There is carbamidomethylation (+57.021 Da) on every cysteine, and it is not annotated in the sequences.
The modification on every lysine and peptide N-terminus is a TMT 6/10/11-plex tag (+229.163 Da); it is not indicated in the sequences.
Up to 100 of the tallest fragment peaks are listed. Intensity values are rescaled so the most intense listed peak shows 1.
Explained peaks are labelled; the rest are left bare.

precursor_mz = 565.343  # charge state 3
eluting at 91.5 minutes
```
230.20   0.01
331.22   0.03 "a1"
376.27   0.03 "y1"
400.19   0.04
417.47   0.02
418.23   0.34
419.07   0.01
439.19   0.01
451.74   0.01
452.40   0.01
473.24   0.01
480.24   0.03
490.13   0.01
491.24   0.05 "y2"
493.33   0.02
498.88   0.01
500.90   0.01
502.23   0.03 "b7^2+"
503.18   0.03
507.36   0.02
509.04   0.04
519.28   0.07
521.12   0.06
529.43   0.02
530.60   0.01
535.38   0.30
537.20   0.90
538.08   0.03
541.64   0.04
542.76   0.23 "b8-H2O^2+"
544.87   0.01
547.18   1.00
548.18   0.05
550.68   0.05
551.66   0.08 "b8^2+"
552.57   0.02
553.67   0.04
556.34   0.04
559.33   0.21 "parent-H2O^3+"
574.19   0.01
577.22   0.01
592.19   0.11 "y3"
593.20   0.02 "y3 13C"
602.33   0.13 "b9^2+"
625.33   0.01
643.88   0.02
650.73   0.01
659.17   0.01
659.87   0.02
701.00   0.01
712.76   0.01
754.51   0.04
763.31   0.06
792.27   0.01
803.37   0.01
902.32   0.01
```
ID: EFLALVTVTDK - 0.90
Share of listed intensity explained: 21% | Bond coverage: 4 of 10 | Species: Mus musculus | Measured neutral mass: 1693.007 Da

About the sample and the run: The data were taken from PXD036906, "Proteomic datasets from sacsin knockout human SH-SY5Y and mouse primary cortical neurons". Sample origin: Mus musculus. Proteolysis: trypsin. Fragmentation used: CID. MS2 resolution: low (0.5 m/z tolerance).